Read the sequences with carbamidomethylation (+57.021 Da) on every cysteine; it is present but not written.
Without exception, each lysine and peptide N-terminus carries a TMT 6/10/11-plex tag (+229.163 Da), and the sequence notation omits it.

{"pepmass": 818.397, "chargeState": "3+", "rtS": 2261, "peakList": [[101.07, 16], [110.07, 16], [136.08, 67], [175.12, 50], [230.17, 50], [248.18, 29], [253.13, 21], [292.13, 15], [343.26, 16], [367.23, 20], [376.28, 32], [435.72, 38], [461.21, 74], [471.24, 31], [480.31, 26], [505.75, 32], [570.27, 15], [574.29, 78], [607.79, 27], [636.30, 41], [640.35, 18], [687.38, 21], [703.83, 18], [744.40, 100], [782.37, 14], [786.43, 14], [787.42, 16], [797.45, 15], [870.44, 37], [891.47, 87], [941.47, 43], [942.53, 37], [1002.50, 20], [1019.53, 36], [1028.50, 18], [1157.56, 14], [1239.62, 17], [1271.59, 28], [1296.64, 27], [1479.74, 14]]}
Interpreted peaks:
m/z 175.12: y1+ +R
m/z 461.21: y4+ +GND
m/z 574.29: y5+ +I
m/z 687.38: y6+ +I
m/z 744.40: y7+ +G
m/z 891.47: y8+ +F
m/z 1019.53: y9+ +Q
m/z 1239.62: y11+ +GY
m/z 1296.64: y12+ +G
m/z 367.23: b1+ +H
m/z 480.31: b2+ +L
m/z 640.35: b3+ +C
m/z 870.44: b5+ +TE
m/z 435.72: b5++
m/z 941.47: b6+ +A
m/z 471.24: b6++
m/z 1028.50: b7+ +S
m/z 1157.56: b8+ +E
m/z 607.79: b9++ +G
m/z 1271.59: b10+ +G
m/z 636.30: b10++
m/z 1002.50: y9-NH3+
m/z 505.75: b7-H2O++
m/z 570.27: b8-H2O++
m/z 292.13: internal-YQ
m/z 101.07: imm Q
m/z 110.07: imm H
m/z 136.08: imm Y
m/z 230.17: cleaved tag
Call: HLCTEASEGGYQFGIIGNDR (confident, 99%)
Mods: only the fixed ones | Formula: C102[13C]4H162N29[15N]O35S | Calculated mass: 2452.1644 Da | Intensity explained: 82% | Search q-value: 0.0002 | Organism: Rattus norvegicus | Observed mass: 2452.169 Da | Residues whose order the peaks leave open: T4-E5, G17-D19

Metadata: Organism: Rattus norvegicus. Recorded for this sample: material: adenohypophysis; multiplexed conditions: negative control and GnRH (gonadorelin) treated. Digestion was done with trypsin. Mass spectrometer: Q Exactive HF. Fragmentation method: HCD.